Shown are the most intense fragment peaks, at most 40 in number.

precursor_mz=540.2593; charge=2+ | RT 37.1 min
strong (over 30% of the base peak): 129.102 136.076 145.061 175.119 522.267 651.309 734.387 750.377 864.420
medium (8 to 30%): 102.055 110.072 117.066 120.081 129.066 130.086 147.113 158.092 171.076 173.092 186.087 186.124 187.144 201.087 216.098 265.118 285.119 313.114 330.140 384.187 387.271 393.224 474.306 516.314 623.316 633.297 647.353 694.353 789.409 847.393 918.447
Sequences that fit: {"SGANVEEAFR": "99%"}
Elemental formula: C45H70N14O17 | Calculated mass: 1078.5043 Da | Precursor error: -0.3 ppm | Bonds covered: 7 of 9 | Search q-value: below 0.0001 | Measured neutral mass: 1078.504 Da
Assignments:
m/z 102.055: Imm-E
m/z 117.066: a2
m/z 120.081: Imm-F
m/z 129.066: internal GA
m/z 145.061: b2
m/z 158.092: y1-NH3
m/z 173.092: internal EA-CO
m/z 175.119: y1
m/z 186.087: internal AN
m/z 201.087: internal EA
m/z 216.098: b3
m/z 313.114: b4-NH3
m/z 330.140: b4
m/z 393.224: y3
m/z 522.267: y4
m/z 633.297: y5-H2O
m/z 651.309: y5
m/z 750.377: y6
m/z 847.393: y7-NH3
m/z 864.420: y7

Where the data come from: The analysed material came from Drosophila melanogaster. Digestion: trypsin. These are HCD spectra acquired on Q Exactive.